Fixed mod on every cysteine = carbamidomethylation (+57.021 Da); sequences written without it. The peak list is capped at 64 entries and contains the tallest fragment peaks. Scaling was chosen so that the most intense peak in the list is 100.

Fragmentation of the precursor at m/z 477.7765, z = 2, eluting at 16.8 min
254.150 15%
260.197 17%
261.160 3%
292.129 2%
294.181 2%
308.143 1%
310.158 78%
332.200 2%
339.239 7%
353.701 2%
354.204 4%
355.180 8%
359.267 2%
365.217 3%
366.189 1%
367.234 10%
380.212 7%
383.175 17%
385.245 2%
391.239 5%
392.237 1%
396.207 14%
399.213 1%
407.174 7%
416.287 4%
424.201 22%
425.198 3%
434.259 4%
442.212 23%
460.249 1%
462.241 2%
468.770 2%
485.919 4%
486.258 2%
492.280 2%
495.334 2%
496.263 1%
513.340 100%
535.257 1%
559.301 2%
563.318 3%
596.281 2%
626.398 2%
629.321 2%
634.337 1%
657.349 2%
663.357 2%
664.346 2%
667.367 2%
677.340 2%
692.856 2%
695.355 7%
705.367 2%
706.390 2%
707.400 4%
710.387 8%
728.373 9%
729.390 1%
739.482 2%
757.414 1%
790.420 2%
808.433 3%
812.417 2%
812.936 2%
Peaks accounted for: y5 513.340, b2 442.212, b2-H2O 424.201, y2 260.197, int PGV 254.150, b6-NH3²⁺ 396.207, int PGVI 367.234, b5 695.355, y6²⁺ 434.259, y4 416.287, b6 808.433, b4 596.281, y3 359.267, prec-H2O²⁺ 468.770, b5-H2O 677.340
Top candidate: SK(+226.08)PGVIK (confidence 0.90)
Modified residues: biotinylation on K2
Chemical formula: C43H75N11O11S
Calculated monoisotopic mass: 953.5368 Da
Intensity explained: 50%
Bond coverage: 6 of 6

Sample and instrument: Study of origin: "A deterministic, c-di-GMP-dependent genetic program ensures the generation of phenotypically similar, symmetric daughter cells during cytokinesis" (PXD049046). Sample species: Myxococcus xanthus. Experimental condition: material: cells; treatment: biotin 100 µM and cephalexin 35 µg/ml; time: 4 h; medium: 1% CTT liquid medium; extract: streptavidin enrichment of biotinylated proteins, on-bead tryptic digest. Proteolysis was carried out with trypsin. Run on Orbitrap Exploris 480, fragmented with HCD.